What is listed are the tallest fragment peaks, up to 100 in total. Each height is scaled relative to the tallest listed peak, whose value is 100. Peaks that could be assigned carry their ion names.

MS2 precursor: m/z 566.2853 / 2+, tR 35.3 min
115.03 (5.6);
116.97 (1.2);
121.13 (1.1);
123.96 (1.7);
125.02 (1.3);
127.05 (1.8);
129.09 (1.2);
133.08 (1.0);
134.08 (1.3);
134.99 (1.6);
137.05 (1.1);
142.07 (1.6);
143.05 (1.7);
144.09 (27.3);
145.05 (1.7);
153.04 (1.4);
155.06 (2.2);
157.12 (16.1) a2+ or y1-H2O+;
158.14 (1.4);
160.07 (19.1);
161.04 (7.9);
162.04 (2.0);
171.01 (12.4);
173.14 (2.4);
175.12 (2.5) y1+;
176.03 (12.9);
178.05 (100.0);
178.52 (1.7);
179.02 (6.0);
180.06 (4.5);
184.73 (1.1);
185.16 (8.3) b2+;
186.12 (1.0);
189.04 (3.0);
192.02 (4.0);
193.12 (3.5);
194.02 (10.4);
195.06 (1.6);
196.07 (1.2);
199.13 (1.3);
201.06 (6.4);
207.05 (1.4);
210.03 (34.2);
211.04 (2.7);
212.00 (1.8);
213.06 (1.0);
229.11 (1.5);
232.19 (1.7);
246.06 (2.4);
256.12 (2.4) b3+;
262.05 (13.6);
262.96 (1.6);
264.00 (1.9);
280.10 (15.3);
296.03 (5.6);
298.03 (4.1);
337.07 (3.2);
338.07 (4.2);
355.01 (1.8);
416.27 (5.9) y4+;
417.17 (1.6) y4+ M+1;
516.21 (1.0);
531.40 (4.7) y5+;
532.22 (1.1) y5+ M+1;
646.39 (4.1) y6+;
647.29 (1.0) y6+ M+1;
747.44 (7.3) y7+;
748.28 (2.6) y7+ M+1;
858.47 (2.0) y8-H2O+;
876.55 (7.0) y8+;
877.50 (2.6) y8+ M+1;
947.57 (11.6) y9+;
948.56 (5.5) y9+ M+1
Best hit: ALAETDDALGR
Probability correct: 90%
Monoisotopic mass: 1130.5568 Da; Residues whose order the peaks leave open: A1-L2, A8-G10

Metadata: For digestion, trypsin was used. The fragmentation method was HCD. Fragment tolerance: 0.5 m/z.